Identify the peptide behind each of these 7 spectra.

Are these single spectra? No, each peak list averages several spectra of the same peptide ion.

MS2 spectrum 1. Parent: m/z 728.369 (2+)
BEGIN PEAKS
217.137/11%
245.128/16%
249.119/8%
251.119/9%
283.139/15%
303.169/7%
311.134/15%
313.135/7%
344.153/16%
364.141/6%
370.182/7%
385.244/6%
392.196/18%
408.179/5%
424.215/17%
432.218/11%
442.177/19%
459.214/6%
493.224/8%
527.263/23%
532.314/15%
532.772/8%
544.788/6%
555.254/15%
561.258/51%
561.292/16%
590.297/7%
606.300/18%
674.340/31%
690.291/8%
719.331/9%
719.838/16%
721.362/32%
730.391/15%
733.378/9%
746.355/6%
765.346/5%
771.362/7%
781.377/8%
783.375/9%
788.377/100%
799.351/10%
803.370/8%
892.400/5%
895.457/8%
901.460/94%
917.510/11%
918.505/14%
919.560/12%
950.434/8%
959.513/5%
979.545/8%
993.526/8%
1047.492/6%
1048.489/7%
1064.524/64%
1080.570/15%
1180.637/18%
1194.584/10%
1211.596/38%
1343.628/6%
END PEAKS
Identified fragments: y2 +QR = 303.17, y3 +E = 432.22, y4 +E = 561.26, y5 +L = 674.34, y6 +N = 788.38, y7 +L = 901.46, y8 +Y = 1064.52, y8++ = 532.77, y9 +F = 1211.60, y9++ = 606.30, b2 +LM = 245.13, b3 +F = 392.20, b4 +Y = 555.25, b7 +LNL = 895.46, y6-NH3 = 771.36, y8-NH3 = 1047.49, y9-NH3 = 1194.58, b6-NH3 = 765.35, a2 = 217.14, a4 = 527.26, precursor-NH3++ = 719.84, internal-FY-CO = 283.14, internal-FY = 311.13, internal-FYL = 424.22, internal-MFY = 442.18, y8-NH3 iso1 = 1048.49
First choice: LMFYLNLEEQR, high

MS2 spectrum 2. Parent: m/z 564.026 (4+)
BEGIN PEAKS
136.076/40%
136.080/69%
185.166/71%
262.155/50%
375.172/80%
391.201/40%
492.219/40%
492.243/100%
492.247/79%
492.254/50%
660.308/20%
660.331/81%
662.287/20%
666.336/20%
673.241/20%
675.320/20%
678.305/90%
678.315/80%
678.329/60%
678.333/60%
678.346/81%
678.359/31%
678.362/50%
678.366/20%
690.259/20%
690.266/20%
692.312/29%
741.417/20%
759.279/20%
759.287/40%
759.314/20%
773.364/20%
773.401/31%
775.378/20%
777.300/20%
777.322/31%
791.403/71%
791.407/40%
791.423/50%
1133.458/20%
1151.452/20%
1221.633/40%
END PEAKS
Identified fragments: y2 +SR = 262.16, y3 +E = 391.20, y4 +T = 492.24, y5 +W = 678.32, y6 +L = 791.40, y11++ = 675.32, b7 = 741.42, y5-H2O = 660.31, y6-H2O = 773.40, b6-H2O = 666.34, a2 = 185.17, internal-PYN = 375.17, internal-PGYQDE = 690.27, internal-PYNPGY = 692.31, Y immonium = 136.08
First choice: LVPYNPGYQDESVLWTESR, fairly high

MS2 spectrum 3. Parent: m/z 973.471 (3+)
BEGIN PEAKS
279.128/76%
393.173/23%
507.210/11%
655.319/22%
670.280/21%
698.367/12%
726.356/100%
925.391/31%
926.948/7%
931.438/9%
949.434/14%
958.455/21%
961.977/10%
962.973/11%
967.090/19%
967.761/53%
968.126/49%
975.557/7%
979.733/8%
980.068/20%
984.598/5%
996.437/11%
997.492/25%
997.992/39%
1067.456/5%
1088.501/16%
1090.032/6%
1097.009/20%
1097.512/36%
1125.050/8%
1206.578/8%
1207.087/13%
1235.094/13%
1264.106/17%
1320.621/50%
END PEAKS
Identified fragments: y2 +PY = 279.13, y3 +N = 393.17, y5 +GG = 507.21, y6 +Y = 670.28, y9 +PSA = 925.39, y10 +A = 996.44, y11 +A = 1067.46, y22++ = 1097.01, b6 = 655.32, b7 +A = 726.36, b19++ = 961.98, b20++ +A = 997.49, b23++ +PSA = 1125.05, b24++ +Y = 1206.58, b25++ +G = 1235.09, b27++ +GN = 1320.62, y22-NH3++ = 1088.50, a7 = 698.37, b20++ iso1 = 997.99, y22++ iso1 = 1097.51, b24++ iso1 = 1207.09
First choice: LSPEEVAPPPPPPYHAATAAPSAYGGNPY, fairly high

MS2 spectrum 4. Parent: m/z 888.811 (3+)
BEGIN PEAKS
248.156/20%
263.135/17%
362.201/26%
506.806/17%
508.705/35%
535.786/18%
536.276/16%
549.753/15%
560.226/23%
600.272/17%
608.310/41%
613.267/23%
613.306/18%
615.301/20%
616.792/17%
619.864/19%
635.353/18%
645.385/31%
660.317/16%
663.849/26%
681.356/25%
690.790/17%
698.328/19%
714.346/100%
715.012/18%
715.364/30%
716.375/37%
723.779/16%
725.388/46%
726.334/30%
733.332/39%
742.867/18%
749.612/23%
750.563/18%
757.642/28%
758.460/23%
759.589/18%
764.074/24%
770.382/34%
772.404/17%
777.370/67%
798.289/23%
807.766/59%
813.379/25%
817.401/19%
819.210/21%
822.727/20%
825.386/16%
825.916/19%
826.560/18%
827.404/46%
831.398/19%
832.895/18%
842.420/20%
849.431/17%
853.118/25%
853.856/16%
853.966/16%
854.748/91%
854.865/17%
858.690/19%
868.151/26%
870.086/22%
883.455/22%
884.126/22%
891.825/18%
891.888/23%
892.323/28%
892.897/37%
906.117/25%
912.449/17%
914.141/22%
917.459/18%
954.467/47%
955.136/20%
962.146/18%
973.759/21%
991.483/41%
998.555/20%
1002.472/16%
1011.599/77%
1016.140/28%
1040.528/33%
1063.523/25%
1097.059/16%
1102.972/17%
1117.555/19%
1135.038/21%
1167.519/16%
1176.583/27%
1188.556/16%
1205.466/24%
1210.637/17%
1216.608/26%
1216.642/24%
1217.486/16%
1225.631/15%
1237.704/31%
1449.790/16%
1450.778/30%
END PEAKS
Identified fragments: y2 +TK = 248.16, y3 +N = 362.20, y6 +GLI = 645.39, y7 +I = 758.46, y10 +PGV = 1011.60, y12 +PE = 1237.70, y14 +PD = 1449.79, y14++ = 725.39, y23++ = 1210.64, b11++ = 608.31, b13++ +PD = 714.35, b15++ +PE = 827.40, y14-H2O++ = 716.38, y16-H2O++ = 842.42
First choice: MLIGQHVALHDPDPEPGVIGLINTK, fairly high

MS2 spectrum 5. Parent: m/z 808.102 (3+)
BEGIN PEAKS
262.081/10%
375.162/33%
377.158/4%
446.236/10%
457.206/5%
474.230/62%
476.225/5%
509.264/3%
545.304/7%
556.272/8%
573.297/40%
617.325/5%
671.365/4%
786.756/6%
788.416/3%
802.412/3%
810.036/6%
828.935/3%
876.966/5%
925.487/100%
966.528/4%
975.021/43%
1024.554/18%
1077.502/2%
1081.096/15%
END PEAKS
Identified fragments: y11++ = 671.37, y16++ = 876.97, y17++ +P = 925.49, y18++ +V = 975.02, y19++ +V = 1024.55, y20++ +L = 1081.10, b2 +NM[Oxidation] = 262.08, b3 +L = 375.16, b4 +V = 474.23, b5 +V = 573.30, y18-NH3++ = 966.53, b4-NH3 = 457.21, b5-NH3 = 556.27, a4 = 446.24, a5 = 545.30, precursor-CH4SO+++ = 786.76, precursor-NH3+++ = 802.41, internal-PPGSGI = 509.26
First choice: NM[Oxidation]LVVPPGSGIVHQVNLEYLAR, fairly high

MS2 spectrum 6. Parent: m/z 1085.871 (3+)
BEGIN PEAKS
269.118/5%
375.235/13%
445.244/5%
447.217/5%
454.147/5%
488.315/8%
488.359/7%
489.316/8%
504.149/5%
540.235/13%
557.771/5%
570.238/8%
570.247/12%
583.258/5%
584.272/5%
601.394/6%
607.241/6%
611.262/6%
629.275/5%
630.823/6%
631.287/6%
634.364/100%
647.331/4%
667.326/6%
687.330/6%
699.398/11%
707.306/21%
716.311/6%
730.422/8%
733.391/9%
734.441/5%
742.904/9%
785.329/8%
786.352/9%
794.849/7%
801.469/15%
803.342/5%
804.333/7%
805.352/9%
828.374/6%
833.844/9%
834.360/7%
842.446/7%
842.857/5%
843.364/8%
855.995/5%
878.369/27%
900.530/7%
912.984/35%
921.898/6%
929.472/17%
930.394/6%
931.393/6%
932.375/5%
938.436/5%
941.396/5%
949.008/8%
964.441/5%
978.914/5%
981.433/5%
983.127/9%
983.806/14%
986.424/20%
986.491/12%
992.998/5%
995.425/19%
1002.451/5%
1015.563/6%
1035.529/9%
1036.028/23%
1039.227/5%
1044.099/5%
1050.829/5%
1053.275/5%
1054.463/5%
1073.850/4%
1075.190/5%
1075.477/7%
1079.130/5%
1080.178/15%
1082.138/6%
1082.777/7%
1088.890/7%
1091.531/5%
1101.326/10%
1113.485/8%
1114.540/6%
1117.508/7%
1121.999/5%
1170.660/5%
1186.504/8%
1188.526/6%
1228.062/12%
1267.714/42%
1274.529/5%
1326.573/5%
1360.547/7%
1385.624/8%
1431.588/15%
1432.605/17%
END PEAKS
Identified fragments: y3 +LSR = 375.24, y4 +L = 488.32, y5 +L = 601.39, y6 +E = 730.42, y7 +A = 801.47, y8 +V = 900.53, y11 +GVN = 1170.66, y12 +P = 1267.71, y12++ = 634.36, y18++ = 912.98, y21++ +SSA = 1035.53, b8 = 786.35, b9 +G = 843.36, b12 +DDI = 1186.50, b14 +SS = 1360.55, b15 +A = 1431.59, y14-NH3++ = 733.39, b10-NH3 = 941.40, precursor-NH3+++ = 1080.18, b15 iso1 = 1432.61
First choice: LGSPSQTDGDDISSAPSSASQPGVNVAELLLSR, fairly high

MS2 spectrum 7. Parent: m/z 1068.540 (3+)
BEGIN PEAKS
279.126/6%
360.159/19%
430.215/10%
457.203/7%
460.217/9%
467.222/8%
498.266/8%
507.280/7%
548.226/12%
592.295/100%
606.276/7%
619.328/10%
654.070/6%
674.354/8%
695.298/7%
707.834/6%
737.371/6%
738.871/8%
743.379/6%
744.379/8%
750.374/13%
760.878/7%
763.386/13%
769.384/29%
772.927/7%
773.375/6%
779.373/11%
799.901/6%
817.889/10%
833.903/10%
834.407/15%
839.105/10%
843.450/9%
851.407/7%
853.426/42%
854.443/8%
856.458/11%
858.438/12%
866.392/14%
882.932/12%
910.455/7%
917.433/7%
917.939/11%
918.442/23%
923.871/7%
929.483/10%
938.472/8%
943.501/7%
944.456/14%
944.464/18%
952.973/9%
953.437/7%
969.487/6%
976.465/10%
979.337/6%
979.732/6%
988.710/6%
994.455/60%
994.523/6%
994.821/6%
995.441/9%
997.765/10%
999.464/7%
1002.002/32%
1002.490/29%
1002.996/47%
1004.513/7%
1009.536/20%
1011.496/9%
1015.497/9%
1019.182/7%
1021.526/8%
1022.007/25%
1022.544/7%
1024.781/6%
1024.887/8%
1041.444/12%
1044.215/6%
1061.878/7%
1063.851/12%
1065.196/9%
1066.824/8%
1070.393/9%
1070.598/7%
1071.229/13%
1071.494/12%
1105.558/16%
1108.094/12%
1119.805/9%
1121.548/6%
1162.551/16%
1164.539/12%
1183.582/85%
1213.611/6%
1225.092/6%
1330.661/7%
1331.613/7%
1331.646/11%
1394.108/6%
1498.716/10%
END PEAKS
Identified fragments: y4 = 548.23, y8 = 944.46, y9 +A = 1015.50, y11 +PA = 1183.58, y11++ = 592.30, y15++ = 769.38, y17++ +PA = 853.43, y21++ = 1021.53, y23++ +PA = 1105.56, b3 +LMD = 360.16, b4 +P = 457.20, b7 +PPQ = 779.37, b8 +S = 866.39, b9 +Q = 994.46, b11 +PA = 1162.55, b13 +PA = 1330.66, b15 +PA = 1498.72, y15-NH3++ = 760.88, b9-H2O = 976.47, b13 iso1 = 1331.65
First choice: LMDPPPQSQPAPAPAPAPASVPAASPVIDEER, fairly high

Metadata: The sample is from Zea mays. The spectra were recorded with CID fragmentation.